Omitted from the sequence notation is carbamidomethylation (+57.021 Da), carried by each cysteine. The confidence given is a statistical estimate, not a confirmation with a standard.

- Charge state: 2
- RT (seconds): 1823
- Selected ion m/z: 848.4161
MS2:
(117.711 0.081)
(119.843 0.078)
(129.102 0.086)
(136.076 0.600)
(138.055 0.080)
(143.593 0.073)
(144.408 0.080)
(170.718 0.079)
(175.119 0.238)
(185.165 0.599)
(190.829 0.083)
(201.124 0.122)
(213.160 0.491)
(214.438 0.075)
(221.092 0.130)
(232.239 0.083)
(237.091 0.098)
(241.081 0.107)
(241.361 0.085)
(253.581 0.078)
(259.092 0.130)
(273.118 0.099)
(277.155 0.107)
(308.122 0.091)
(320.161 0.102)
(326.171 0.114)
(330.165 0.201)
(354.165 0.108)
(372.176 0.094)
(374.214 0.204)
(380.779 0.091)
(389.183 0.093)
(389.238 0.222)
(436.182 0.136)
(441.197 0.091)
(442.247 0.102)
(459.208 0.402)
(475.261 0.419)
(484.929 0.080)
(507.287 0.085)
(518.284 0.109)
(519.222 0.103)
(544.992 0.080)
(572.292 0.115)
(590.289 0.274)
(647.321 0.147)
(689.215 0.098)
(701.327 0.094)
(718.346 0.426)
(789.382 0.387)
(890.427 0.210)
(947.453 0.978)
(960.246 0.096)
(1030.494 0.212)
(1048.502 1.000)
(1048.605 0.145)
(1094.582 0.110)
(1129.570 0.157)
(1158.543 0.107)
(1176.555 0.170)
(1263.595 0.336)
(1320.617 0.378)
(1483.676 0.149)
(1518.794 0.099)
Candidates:
#1 VLYGSQTGTAQDTAQR | 99%
Mods: none
Theoretical neutral mass: 1694.8224 Da
Share of listed intensity explained: 64%
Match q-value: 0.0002
Species: Sparus aurata
Identified fragments:
136.076 imm(Y)
175.119 y1
185.165 a2
213.160 b2
221.092 int(YG)
273.118 int(GSQ)
277.155 int(LY)
308.122 int(YGS)
374.214 y3
436.182 int(YGSQ)
475.261 y4
590.289 y5
701.327 y6-NH3
718.346 y6
789.382 y7
890.427 y8
947.453 y9
1030.494 y10-H2O
1048.502 y10
1158.543 y11-H2O
1176.555 y11
1263.595 y12
1320.617 y13
1483.676 y14

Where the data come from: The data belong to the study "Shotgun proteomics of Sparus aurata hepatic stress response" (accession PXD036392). Sample species: Sparus aurata. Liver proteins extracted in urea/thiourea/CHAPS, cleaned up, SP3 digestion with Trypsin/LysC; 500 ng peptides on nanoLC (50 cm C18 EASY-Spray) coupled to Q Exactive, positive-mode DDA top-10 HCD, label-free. Recorded for this sample: material: liver; trial: net handling; time: 45 days. Peptides were generated by digestion with trypsin. The spectra were recorded on Q Exactive.